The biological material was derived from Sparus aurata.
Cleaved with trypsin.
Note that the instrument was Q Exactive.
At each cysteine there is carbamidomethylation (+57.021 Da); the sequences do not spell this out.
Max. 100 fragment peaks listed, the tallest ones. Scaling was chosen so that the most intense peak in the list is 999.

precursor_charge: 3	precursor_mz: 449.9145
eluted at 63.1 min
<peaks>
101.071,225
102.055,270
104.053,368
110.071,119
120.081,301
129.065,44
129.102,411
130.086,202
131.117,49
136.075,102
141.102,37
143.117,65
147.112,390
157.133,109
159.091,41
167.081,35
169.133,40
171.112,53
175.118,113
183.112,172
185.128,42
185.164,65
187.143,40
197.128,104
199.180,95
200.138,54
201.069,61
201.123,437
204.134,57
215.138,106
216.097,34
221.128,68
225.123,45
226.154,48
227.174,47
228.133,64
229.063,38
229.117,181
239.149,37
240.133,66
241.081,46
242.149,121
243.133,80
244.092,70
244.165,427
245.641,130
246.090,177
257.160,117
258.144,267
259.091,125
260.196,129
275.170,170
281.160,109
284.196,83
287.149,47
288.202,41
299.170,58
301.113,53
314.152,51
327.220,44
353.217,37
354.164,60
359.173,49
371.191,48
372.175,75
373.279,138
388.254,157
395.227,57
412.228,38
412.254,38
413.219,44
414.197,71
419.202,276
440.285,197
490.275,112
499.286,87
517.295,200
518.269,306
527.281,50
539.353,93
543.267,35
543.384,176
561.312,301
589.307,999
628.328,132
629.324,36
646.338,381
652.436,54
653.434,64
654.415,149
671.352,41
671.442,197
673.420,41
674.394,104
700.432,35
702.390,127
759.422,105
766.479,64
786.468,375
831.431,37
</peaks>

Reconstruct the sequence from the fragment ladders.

The precursor m/z of 449.9145 at charge 3+ translates to a neutral mass of 1346.722 Da.

With water plus a proton (19.018) as the starting point, the y ladder from the C-terminus reads:
y1 147.112: +128.094 = K
y2 275.170: +128.058 = Q
y3 388.254: +113.084 = L/I
y4 517.295: +129.041 = E
y5 646.338: +129.043 = E
y6 759.422: +113.084 = L/I
Difference between MH+ and the last y ion: 588.31 = a stretch of undetermined residues

b fragments, read from the N-terminus, starting with one proton (1.007):
b 419.202: +418.195 = a stretch of undetermined residues
b 518.269: +99.067 = V
b 589.307: +71.038 = A
b 702.390: +113.083 = L/I
b 831.431: +129.041 = E

Partial sequence: [gap 418.195]VALEELQK. Read L as L or I.

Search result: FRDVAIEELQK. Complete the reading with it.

418.195 Da is FRD, whose residues add up to 418.196.
Calculated mass 1346.719 Da; observed 1346.722 Da.

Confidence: confident
Marked peaks: 101.071 is Q immonium, 102.055 is E immonium, 120.081 is F immonium, 129.102 is y1-18, 130.086 is y1-17, 147.112 is y1, 257.160 is y2-18, 258.144 is y2-17, 275.170 is y2, 284.196 is internal VAI, 287.149 is b2-17, 354.164 is internal IEE-18, 371.191 is internal ELQ, 372.175 is internal IEE, 388.254 is y3, 419.202 is b3, 490.275 is a4, 499.286 is y4-18, 517.295 is y4, 518.269 is b4, 561.312 is a5, 589.307 is b5, 628.328 is y5-18, 646.338 is y5, 674.394 is a6, 702.390 is b6, 759.422 is y6, 831.431 is b7
Probable second peptide in the scan: MNIVPVPK, charge 2, m/z 449.27; its peaks: 244.165 is y2, 246.090 is b2, 359.173 is b3, 440.285 is y4, 539.353 is y5, 652.436 is y6, 766.479 is y7